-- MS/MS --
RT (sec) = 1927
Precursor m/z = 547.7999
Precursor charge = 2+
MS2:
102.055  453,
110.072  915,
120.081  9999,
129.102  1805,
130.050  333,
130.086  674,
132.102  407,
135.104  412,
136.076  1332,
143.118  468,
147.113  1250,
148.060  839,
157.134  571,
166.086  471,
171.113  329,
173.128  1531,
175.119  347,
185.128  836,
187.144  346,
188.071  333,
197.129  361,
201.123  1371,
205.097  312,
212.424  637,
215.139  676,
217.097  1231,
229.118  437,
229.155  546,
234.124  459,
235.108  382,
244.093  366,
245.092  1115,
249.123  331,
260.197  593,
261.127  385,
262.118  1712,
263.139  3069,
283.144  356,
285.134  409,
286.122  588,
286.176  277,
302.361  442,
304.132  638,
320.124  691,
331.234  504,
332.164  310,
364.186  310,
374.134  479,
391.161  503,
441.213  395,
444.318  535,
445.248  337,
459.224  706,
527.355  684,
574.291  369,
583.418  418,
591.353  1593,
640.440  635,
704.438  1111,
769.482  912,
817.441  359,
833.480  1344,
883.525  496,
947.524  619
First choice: FNEIM[+15.9949]LAIK
Certainty: almost certain, 99%
Modified residues: oxidation on M5; Molecular formula: C50H83N11O14S; Monoisotopic mass: 1093.5842 Da; Error: +1.0 ppm; Intensity explained: 56%; Cleavages seen: 8 of 8; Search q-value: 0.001; Residues the ladder does not order: none
Peak identities: 102.055 imm(E), 120.081 imm(F), 129.102 y(1)-H2O, 130.086 y(1)-NH3, 147.113 y(1), 157.134 internal LA-CO, 185.128 internal LA, 234.124 a(2), 244.093 internal NE, 245.092 b(2)-NH3, 260.197 y(2), 261.127 internal IM[+15.9949], 262.118 b(2), 331.234 y(3), 332.164 internal M[+15.9949]LA, 374.134 b(3)-NH3, 391.161 b(3), 444.318 y(4), 445.248 internal IM[+15.9949]LA, 527.355 y(5)-CH4SO, 591.353 y(5), 640.440 y(6)-CH4SO, 704.438 y(6), 769.482 y(7)-CH4SO, 833.480 y(7), 883.525 y(8)-CH4SO, 947.524 y(8)

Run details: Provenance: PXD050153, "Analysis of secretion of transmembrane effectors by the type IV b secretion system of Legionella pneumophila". Origin (species): Legionella pneumophila. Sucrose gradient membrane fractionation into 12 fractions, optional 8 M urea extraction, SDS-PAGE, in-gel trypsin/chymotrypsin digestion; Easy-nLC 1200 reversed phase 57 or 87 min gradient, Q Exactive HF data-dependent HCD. The digest was prepared with trypsin. Fragmented by HCD.